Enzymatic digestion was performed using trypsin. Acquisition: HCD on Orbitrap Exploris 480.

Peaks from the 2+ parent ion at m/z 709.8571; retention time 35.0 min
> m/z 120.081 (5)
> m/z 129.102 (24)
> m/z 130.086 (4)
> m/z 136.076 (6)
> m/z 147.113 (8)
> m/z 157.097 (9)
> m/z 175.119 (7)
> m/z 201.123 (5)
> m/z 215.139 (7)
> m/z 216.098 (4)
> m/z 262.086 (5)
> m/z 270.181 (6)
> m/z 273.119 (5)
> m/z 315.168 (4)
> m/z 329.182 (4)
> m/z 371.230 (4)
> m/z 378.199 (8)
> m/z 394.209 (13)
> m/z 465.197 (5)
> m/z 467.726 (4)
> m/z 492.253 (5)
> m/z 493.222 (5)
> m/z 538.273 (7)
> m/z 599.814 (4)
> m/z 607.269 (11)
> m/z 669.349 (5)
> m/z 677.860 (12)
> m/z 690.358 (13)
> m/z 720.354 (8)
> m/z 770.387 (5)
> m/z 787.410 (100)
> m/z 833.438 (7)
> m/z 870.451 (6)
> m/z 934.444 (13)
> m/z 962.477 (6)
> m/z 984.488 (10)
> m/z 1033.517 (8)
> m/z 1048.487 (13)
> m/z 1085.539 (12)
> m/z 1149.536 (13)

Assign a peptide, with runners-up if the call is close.
1. GVLTNM(ox)PPTGPYR - confident

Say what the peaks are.
- y7, 787.410
- a2, 129.102
- y9, 1048.487
- y7²⁺, 394.209
- y6, 690.358
- y8, 934.444
- y10, 1149.536
- parent-CH4SO²⁺, 677.860
- y10-CH4SO, 1085.539
- b10, 984.488
- b2, 157.097
- y1, 175.119
- int. LT, 215.139
- y8-CH4SO, 870.451
- immonium Y, 136.076
- b3, 270.181
- y4, 492.253
- y7-NH3, 770.387
- int. NM(ox), 262.086
- int. LTN, 329.182
- b4, 371.230
- int. TN, 216.098
- y8²⁺, 467.726

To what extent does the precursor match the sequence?
The m/z should be 709.8585 in theory, so the error is -1.9 ppm.